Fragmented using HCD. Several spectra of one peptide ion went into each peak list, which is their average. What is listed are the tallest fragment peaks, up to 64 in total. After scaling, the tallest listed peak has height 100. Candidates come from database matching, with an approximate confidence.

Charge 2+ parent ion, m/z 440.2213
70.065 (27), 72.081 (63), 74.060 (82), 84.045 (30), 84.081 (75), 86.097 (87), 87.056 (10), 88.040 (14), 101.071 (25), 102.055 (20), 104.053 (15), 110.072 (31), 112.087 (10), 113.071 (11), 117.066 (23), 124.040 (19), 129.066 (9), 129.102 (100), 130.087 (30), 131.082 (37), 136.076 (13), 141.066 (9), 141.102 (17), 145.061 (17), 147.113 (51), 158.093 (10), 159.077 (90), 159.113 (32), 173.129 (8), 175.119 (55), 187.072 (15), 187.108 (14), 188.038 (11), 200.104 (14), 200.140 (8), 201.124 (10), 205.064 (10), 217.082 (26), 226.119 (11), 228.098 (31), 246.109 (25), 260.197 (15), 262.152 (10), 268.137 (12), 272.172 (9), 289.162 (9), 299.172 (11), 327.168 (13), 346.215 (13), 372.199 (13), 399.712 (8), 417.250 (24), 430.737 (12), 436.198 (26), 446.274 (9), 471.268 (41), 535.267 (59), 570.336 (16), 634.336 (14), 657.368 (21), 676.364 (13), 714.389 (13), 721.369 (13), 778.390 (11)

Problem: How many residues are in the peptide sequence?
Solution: Residue count: 8.

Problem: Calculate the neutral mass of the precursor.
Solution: The value is 878.428 Da, the product of (m/z − 1.00728) and 2.

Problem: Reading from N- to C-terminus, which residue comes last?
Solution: That is arginine (R).

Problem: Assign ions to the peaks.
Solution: y1 +R 175.119, y2 +N 289.162, y3 +M(+15.99) 436.198, y4 +V 535.267, y4^2 268.137, y5 +V 634.336, y6 +S 721.369, y7 +G 778.390, b2 +TG 159.077, b3 +S 246.109, y1-NH3 158.093, y3-CH4SO 372.199, y4-CH4SO 471.268, y5-CH4SO 570.336, y6-CH4SO 657.368, y7-CH4SO 714.389, b2-H2O 141.066, b3-H2O 228.098, b4-H2O 327.168, a1 74.060, a2 131.082, Imm-V 72.081, Imm-N 87.056, Imm-M 104.053, Imm-R-NH3 112.087

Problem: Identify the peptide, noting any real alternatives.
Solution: TGSVVM(+15.99)NR (near certain)

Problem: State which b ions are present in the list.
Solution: b2 and b3.

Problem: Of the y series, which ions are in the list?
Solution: y1, y2, y3, y4, y5, y6 and y7.